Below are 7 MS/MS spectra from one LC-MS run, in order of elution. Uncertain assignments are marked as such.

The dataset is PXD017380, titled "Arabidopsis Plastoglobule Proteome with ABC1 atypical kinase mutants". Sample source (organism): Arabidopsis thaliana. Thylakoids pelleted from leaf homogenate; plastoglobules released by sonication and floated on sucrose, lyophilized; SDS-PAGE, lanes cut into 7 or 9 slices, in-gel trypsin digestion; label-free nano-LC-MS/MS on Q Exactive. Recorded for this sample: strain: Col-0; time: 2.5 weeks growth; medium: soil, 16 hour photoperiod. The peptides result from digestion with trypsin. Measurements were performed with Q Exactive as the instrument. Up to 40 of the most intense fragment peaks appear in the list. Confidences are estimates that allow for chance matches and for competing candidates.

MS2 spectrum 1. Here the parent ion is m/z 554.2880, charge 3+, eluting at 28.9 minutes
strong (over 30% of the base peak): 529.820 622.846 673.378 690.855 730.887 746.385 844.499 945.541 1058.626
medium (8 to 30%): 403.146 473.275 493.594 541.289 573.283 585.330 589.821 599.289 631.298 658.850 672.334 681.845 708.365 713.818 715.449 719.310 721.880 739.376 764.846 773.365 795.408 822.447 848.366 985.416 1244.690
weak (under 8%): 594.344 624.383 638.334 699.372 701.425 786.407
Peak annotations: {"715.45": "y5", "844.50": "y6 +E", "945.54": "y7 +T", "473.28": "y7(2+)", "1058.63": "y8 +L", "529.82": "y8(2+)", "594.34": "y9(2+) +E", "1244.69": "y10 +G", "622.85": "y10(2+)", "673.38": "y11(2+) +T", "730.89": "y12(2+) +D", "795.41": "y13(2+) +E", "585.33": "y9-H2O(2+)", "721.88": "y12-H2O(2+)", "786.41": "y13-H2O(2+)", "403.15": "int. EDTG"}
Hits: {"AEDTGELTEK[Carbamidomethyl]EIIR": "65%", "AEDTGELTEKE[Carbamidomethyl]IIR": "10%"}

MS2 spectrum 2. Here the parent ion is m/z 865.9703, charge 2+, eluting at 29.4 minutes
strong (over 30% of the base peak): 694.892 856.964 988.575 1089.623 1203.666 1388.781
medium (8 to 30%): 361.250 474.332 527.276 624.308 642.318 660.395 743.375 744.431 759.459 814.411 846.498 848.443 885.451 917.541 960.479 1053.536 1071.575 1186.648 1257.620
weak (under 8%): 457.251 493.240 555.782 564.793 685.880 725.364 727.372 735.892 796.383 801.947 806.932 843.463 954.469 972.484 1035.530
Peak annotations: {"361.25": "y3 +TLK", "474.33": "y4 +I", "660.40": "y6 +GE", "759.46": "y7 +V", "846.50": "y8 +S", "917.54": "y9 +A", "988.58": "y10 +A", "1089.62": "y11 +T", "1203.67": "y12 +N", "1388.78": "y13 +K[Carbamidomethyl]", "694.89": "y13(2+)", "744.43": "y14(2+) +V", "642.32": "b5", "743.38": "b6 +T", "814.41": "b7 +A", "885.45": "b8 +A", "972.48": "b9 +S", "564.79": "b11(2+) +VG", "1257.62": "b12 +E", "1186.65": "y12-NH3", "624.31": "b5-H2O", "725.36": "b6-H2O", "954.47": "b9-H2O", "1053.54": "b10-H2O", "527.28": "b10-H2O(2+)", "555.78": "b11-H2O(2+)", "727.37": "b14-H2O(2+)", "856.96": "precursor-H2O(2+)"}
Hits: {"ENVK[Carbamidomethyl]NTAASVGEITLK": "75%"}

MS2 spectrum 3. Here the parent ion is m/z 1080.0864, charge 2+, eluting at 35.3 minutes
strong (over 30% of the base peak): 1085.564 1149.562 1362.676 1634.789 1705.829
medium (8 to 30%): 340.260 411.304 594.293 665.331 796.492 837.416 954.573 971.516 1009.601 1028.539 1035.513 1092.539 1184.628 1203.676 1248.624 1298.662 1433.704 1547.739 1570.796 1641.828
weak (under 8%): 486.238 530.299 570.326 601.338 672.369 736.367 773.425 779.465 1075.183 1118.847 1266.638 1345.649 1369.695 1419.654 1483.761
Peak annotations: {"594.29": "y6", "665.33": "y7 +A", "736.37": "y8 +A", "837.42": "y9 +T", "1035.51": "y11 +PT", "1092.54": "y12 +G", "1149.56": "y13 +G", "1248.62": "y14 +V", "1362.68": "y15 +N", "1433.70": "y16 +A", "1547.74": "y17 +N", "1634.79": "y18 +S", "1705.83": "y19 +A", "340.26": "b3 +LLL", "796.49": "b8", "1009.60": "b10 +NV", "672.37": "y8-CH4SO", "971.52": "y11-CH4SO", "1028.54": "y12-CH4SO", "1085.56": "y13-CH4SO", "1184.63": "y14-CH4SO", "1345.65": "y15-NH3", "1483.76": "y17-CH4SO", "1570.80": "y18-CH4SO", "1641.83": "y19-CH4SO", "779.47": "b8-NH3", "1203.68": "b13-NH3"}
Hits: {"LLLLASNANVGGPTTAAGM[Oxidation]ATAK selected as M+1": "99%"}
Calculated monoisotopic mass: 2157.1464 Da
Explained intensity: 87%

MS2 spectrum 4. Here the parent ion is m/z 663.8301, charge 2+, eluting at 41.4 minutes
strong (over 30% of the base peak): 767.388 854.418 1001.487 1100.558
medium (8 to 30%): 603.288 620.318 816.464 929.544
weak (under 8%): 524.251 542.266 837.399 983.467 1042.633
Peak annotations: {"620.32": "y4", "767.39": "y5 +F", "854.42": "y6 +S", "1001.49": "y7 +F", "1100.56": "y8 +V", "603.29": "y4-NH3", "837.40": "y6-NH3", "542.27": "b5-H2O"}
Hits: {"EPVFSFW[Dioxidation]LNR": "85%"}
Calculated monoisotopic mass: 1325.6404 Da
Precursor error: +3.9 ppm
Explained intensity: 86%

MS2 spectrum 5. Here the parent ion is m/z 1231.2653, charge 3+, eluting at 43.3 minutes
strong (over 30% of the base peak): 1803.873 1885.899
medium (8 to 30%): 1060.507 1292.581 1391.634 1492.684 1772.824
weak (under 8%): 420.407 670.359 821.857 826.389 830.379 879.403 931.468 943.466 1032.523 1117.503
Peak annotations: {"1292.58": "y11", "1391.63": "y12 +V", "1492.68": "y13 +T", "1803.87": "y16 +PLT", "670.36": "b6", "931.47": "b8 +NF", "1060.51": "b9 +E", "830.38": "b15(2+)", "1772.82": "b16 +L", "1885.90": "b17 +L", "943.47": "b17(2+)", "821.86": "b15-NH3(2+)", "1032.52": "a9"}
Hits: {"LRDEGVNFEPDNGSELLPLTTVEVDDEAMELNK selected as M+3": "90%"}
Calculated monoisotopic mass: 3687.7462 Da
Explained intensity: 96%

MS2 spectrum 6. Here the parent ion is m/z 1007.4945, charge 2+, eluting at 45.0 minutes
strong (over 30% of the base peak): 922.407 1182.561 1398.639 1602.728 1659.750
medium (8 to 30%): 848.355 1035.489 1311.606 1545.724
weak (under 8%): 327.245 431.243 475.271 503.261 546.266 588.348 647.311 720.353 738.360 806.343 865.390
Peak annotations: {"431.24": "y3 +QQR", "546.27": "y4 +D", "647.31": "y5 +T", "865.39": "y6 +W[Dioxidation]", "922.41": "y7 +G", "1035.49": "y8 +L", "1182.56": "y9 +F", "1311.61": "y10 +E", "1398.64": "y11 +S", "1602.73": "y13 +GF", "1659.75": "y14 +G", "848.36": "y6-NH3"}
Hits: {"LAGIGGFSEFLGW[Dioxidation]TDQQR": "90%"}
Calculated monoisotopic mass: 2012.9592 Da
Precursor error: +7.6 ppm
Explained intensity: 91%

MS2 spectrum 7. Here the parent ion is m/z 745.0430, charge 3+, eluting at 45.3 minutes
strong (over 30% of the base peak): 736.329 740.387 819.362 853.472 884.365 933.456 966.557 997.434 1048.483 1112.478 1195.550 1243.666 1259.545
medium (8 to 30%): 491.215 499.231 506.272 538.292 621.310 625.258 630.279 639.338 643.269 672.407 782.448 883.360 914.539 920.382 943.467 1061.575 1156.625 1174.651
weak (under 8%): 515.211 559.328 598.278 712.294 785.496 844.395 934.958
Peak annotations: {"538.29": "y4", "639.34": "y5 +T", "740.39": "y6 +T", "853.47": "y7 +L", "966.56": "y8 +L", "1156.63": "y9 +W[Trp->Kynurenin]", "1243.67": "y10 +S", "943.47": "y16(2+)", "934.96": "y16-NH3(2+)", "844.40": "b8-H2O", "515.21": "int. PSDNT", "643.27": "int. PSDNTQ"}
Hits: {"FSLPSDNTQSW[Trp->Kynurenin]LLTTYLDK": "40%"}